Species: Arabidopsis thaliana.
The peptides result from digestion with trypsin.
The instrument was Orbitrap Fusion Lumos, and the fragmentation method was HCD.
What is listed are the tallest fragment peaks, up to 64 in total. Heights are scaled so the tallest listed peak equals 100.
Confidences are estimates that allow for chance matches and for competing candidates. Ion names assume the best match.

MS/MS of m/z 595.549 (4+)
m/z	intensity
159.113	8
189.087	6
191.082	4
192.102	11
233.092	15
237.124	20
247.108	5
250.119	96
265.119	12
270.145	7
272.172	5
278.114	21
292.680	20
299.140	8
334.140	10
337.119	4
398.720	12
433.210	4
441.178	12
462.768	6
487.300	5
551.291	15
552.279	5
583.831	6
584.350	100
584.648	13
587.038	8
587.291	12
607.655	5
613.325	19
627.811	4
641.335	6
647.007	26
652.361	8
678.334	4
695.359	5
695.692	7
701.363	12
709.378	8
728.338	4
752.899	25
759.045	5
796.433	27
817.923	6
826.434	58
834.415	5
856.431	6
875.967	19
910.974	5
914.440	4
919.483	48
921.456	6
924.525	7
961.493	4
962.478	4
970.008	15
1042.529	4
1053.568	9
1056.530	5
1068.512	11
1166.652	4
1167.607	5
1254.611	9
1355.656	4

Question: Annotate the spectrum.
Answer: 272.172 (y2 +PR), 487.300 (y4 +SK), 584.350 (y5 +P), 292.680 (y5^2), 796.433 (y7 +PD), 398.720 (y7^2), 924.525 (y8 +K), 462.768 (y8^2), 1053.568 (y9 +E), 1166.652 (y10 +L), 583.831 (y10^2), 652.361 (y11^2 +H), 709.378 (y12^2 +N), 752.899 (y13^2 +S), 826.434 (y14^2 +F), 551.291 (y14^3), 875.967 (y15^2 +V), 919.483 (y16^2 +S), 613.325 (y16^3), 970.008 (y17^2 +T), 647.007 (y17^3), 701.363 (y18^3 +Y), 278.114 (b2 +NY), 441.178 (b3 +Y), 817.923 (y14-17^2), 910.974 (y16-17^2), 961.493 (y17-17^2), 1042.529 (y18-18^2), 250.119 (a2), 189.087 (internal TS), 237.124 (internal YT-28), 247.108 (internal YT-18), 265.119 (internal YT)

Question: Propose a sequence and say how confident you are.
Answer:
1. NYYTSVFSNHLEKPDPSKPR	very high, 99%

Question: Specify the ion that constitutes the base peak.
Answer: Peak m/z 584.350 -> y5: the last 5 residues (PSKPR), charge 1+.

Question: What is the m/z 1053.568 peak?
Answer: m/z 1053.568 corresponds to y9, i.e. the last 9 residues (EKPDPSKPR), charge 1+.